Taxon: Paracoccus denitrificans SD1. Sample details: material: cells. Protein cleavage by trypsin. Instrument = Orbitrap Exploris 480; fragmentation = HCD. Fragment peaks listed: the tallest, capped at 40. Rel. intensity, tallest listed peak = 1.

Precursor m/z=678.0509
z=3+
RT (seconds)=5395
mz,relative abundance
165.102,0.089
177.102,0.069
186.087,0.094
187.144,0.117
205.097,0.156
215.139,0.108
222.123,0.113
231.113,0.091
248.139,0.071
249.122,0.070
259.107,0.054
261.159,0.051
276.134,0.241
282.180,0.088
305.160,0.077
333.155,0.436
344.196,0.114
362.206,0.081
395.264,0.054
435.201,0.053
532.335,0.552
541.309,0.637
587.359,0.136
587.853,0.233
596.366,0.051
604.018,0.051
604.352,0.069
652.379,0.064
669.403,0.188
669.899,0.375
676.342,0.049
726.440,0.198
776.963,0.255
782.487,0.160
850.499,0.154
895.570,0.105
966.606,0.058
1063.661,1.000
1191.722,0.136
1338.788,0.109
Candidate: FGQFTIFQPALLKPAPTR (99%)
Formula: C98H150N24O23 | Error: +0.1 ppm | Backbone bonds with an ion: 12 of 17 | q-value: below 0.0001 | Protein's organism: Paracoccus denitrificans
Peak assignments:
  177.10 a2
  186.09 internal GQ
  187.14 internal TI-CO
  205.10 b2
  215.14 internal TI
  231.11 internal FT-H2O
  248.14 internal QF-CO
  249.12 internal FT
  261.16 internal IF
  276.13 internal QF
  282.18 internal PAL
  305.16 a3
  333.16 b3
  344.20 internal FTI-H2O
  362.21 internal FTI
  395.26 internal PALL
  532.34 y10(2+)
  541.31 y5
  587.36 y11-H2O(2+)
  587.85 y11-NH3(2+)
  596.37 y11(2+)
  652.38 y6-NH3
  669.40 y6
  669.90 y12(2+)
  676.34 b6-H2O
  726.44 y13(2+)
  776.96 y14(2+)
  782.49 y7
  850.50 y15(2+)
  895.57 y8
  966.61 y9
  1063.66 y10
  1191.72 y11
  1338.79 y12